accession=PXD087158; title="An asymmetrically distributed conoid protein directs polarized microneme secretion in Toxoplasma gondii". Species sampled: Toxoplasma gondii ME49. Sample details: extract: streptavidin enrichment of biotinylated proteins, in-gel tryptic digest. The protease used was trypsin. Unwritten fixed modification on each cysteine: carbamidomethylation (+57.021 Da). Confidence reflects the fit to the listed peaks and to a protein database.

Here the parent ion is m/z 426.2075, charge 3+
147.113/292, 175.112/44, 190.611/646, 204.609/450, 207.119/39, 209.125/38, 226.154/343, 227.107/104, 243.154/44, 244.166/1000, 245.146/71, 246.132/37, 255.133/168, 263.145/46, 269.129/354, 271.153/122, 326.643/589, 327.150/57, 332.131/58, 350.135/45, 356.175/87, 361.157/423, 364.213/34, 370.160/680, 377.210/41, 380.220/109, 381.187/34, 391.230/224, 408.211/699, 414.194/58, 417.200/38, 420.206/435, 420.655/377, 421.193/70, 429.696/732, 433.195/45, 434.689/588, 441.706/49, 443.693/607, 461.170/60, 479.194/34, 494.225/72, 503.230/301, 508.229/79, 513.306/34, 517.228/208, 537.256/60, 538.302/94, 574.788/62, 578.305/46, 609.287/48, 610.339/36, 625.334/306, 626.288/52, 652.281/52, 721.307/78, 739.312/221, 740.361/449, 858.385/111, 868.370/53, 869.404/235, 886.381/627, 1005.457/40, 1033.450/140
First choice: RGGHEDSFFPK [confident]
Mods: none | Monoisotopic mass: 1275.5996 Da | Protein: HTH La-type RNA-binding domain-containing protein (TGME49_268950, S8G965) | Organism: Toxoplasma gondii | Order not fixed by the main ion series: R1-G3
Fragment ions: 147.113 -> y1, 204.609 -> b4++, 226.154 -> y2-H2O, 243.154 -> a3, 244.166 -> y2, 269.129 -> b5++, 271.153 -> b3, 326.643 -> b6++, 350.135 -> int. DSF, 361.157 -> b7-H2O++, 370.160 -> b7++, 391.230 -> y3, 408.211 -> b4, 420.206 -> p-H2O+++, 434.689 -> b8-H2O++, 443.693 -> b8++, 517.228 -> b9++, 537.256 -> b5, 538.302 -> y4, 625.334 -> y5, 652.281 -> b6, 721.307 -> b7-H2O, 739.312 -> b7, 740.361 -> y6, 858.385 -> a8, 868.370 -> b8-H2O, 869.404 -> y7, 886.381 -> b8, 1005.457 -> a9, 1033.450 -> b9